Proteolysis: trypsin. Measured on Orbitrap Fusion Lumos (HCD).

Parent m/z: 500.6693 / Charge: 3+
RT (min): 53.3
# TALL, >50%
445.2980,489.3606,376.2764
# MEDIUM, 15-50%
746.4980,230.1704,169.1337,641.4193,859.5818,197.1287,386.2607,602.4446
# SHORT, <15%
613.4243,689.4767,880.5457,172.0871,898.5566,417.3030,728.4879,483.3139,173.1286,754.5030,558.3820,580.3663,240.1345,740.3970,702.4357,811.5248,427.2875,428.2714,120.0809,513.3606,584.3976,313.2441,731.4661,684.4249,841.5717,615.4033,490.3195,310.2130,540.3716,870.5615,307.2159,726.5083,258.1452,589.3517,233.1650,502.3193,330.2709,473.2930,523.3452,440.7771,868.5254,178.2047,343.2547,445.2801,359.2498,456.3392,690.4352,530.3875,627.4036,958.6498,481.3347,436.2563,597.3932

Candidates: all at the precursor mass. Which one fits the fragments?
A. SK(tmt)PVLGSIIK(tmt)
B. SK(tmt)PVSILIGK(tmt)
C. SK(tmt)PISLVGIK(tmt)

A, i.e. SK(tmt)PVLGSIIK(tmt). The counts of b and y ions that match are 12 for A, 5 for B and 5 for C.

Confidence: almost certain, 99%
Peaks accounted for: 445.30 -> b2, 489.36 -> y2, 376.28 -> y1, 746.50 -> y5, 230.17 -> whole tag, 169.13 -> int. PV-CO, 641.42 -> b4, 859.58 -> y6, 197.13 -> int. PV, 602.44 -> y3, 613.42 -> a4, 689.48 -> y4, 880.55 -> b7-H2O, 898.56 -> b7, 417.30 -> a2, 728.49 -> y5-H2O, 754.50 -> b5, 240.13 -> int. LGS-H2O, 811.52 -> b6, 427.29 -> b2-H2O, 428.27 -> b2-NH3, 841.57 -> y6-H2O, 310.21 -> int. PVL, 870.56 -> a7, 726.51 -> a5, 258.15 -> int. LGS, 440.78 -> b7-H2O^2+, 359.25 -> y1-NH3, 958.65 -> y7